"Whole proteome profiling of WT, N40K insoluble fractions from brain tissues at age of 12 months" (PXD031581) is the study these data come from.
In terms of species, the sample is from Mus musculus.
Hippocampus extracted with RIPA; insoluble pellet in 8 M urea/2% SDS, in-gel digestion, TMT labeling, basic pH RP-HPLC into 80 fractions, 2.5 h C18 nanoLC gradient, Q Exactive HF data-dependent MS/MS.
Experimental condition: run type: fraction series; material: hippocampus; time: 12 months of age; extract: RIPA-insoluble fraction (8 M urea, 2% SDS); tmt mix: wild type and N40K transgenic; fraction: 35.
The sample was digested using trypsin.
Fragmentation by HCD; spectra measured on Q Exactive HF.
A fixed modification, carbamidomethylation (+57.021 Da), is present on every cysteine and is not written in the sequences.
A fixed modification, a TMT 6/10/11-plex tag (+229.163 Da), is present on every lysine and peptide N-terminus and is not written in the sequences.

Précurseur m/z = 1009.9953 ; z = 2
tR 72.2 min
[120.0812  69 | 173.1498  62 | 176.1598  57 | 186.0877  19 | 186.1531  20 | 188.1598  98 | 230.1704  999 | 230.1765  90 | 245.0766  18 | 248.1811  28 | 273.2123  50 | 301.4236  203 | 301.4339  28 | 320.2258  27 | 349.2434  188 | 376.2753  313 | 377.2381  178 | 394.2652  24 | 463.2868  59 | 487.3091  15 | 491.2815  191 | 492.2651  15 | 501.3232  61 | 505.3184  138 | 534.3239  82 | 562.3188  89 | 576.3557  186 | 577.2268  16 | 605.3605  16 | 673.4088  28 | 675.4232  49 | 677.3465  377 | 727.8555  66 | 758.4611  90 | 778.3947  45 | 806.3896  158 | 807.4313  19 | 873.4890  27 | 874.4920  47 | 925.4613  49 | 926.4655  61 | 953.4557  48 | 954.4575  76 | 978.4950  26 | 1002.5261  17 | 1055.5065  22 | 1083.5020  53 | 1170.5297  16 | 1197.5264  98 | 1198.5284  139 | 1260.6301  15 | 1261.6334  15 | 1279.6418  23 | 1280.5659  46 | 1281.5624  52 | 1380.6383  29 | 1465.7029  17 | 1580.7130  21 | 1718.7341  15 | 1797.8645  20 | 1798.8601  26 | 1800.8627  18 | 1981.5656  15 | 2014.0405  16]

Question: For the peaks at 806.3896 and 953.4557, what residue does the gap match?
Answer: The residue matching the gap of 147.0661 is phenylalanine (F), residue mass 147.0684.

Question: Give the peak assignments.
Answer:
  120.0812 immonium F
  186.0877 NA internal
  230.1704 cleaved tag
  245.0766 DE internal
  349.2434 a1
  376.2753 y1
  377.2381 b1
  463.2868 a2
  487.3091 y2-H2O
  491.2815 b2
  505.3184 y2
  534.3239 a3
  562.3188 b3
  576.3557 y3
  675.4232 y4
  677.3465 b4
  758.4611 y5-CH4SO
  778.3947 a5
  806.3896 b5
  873.4890 y6-CH4SO
  925.4613 a6
  953.4557 b6
  1002.5261 y7-CH4SO
  1197.5264 b8
  1198.5284 b8 isotope
  1280.5659 b9-CH4SO
  1281.5624 b9-CH4SO isotope

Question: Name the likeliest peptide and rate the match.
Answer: FNADEFEDM[Oxidation]VAEK
Probability: 99%

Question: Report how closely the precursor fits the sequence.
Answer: Error +2.6 ppm vs. calculated m/z 1009.9927.